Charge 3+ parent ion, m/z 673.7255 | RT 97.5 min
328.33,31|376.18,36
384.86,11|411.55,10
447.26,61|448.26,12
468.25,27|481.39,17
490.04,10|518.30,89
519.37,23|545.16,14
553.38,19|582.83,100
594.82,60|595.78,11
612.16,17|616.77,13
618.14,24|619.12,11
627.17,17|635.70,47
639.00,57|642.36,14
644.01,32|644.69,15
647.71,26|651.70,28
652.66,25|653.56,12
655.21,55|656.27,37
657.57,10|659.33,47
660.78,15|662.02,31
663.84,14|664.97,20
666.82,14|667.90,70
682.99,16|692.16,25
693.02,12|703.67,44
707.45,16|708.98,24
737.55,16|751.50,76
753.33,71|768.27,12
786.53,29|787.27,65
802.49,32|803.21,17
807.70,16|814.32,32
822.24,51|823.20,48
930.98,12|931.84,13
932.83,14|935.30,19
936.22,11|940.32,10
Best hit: (+229.16)-ASTVAYLTSQLHAAK(+229.16) (near certain, 99%)
Intensity explained: 35%
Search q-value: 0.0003
Species: Mus musculus
Neutral mass: 2018.155 Da
Residues the ladder does not order: A1-A5, Y6-L7, T8-Q10
Assigned peaks:
518.30  y3
751.50  b12++
667.90  parent-H2O+++
787.27  b13++
447.26  y2
655.21  y4
822.24  b14++ or b6
659.33  b5
376.18  y1
468.25  b7++
519.37  y3 iso1
553.38  b9-H2O++
682.99  b11++
448.26  y2 iso1
384.86  y5++

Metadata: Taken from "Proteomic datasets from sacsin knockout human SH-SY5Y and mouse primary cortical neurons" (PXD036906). Species of origin: Mus musculus. Cleavage enzyme: trypsin. Fragmentation type: CID. Fragment m/z values are accurate only to about 0.5.